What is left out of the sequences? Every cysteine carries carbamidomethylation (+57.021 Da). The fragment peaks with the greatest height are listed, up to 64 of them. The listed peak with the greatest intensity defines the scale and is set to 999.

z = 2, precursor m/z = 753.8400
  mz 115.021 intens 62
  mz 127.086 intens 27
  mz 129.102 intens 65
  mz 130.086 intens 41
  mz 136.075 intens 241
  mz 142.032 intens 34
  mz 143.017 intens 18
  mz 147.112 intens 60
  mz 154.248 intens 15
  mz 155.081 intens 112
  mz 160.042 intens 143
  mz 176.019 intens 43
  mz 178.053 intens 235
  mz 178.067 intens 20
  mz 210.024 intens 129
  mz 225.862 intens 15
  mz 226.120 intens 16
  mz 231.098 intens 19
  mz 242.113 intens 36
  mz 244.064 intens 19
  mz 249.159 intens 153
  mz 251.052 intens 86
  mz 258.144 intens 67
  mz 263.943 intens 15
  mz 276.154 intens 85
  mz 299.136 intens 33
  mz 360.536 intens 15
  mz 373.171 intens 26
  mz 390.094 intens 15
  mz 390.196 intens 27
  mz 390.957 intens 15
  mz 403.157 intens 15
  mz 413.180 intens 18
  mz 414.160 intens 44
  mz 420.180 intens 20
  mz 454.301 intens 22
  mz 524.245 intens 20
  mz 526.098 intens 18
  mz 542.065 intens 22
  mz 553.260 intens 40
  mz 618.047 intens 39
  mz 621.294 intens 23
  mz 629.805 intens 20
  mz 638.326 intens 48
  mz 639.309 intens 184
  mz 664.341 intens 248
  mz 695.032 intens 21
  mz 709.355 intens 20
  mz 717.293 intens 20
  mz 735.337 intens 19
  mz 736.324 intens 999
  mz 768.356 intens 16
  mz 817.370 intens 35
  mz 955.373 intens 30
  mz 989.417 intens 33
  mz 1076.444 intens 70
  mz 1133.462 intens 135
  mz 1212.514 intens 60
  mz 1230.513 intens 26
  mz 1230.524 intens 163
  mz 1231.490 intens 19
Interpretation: IYPGSGN(deam)TYYNEK
Posterior probability: 95%
Modified residues: deamidation on N7 | Formula: C68H95N15O24 | Error: -1.3 ppm | Matched intensity: 33% | Backbone bonds with an ion: 9 of 12 | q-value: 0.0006 | Order not shown by the fragments: I1-Y2, G6-N7, T8-Y9
Peaks accounted for: {"y1": 147.11, "y2": 276.15, "y3": 390.20, "y4": 553.26, "y6": 817.37, "y8": 989.42, "y9": 1076.44, "y10": 1133.46, "y11": 1230.52, "y1-H2O": 129.10, "y1-NH3": 130.09, "y2-H2O": 258.14, "y3-NH3": 373.17, "y11-H2O": 1212.51, "a2": 249.16, "int. PGS": 242.11, "int. PGSG": 299.14, "int. PGSGN(deam)": 414.16, "imm. Y": 136.08}

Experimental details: Species sampled: Mus musculus. Proteolytic enzyme: trypsin. The peptides were measured on Q Exactive HF. Fragment peaks have been charge-reduced to 1+ wherever their charge could be determined.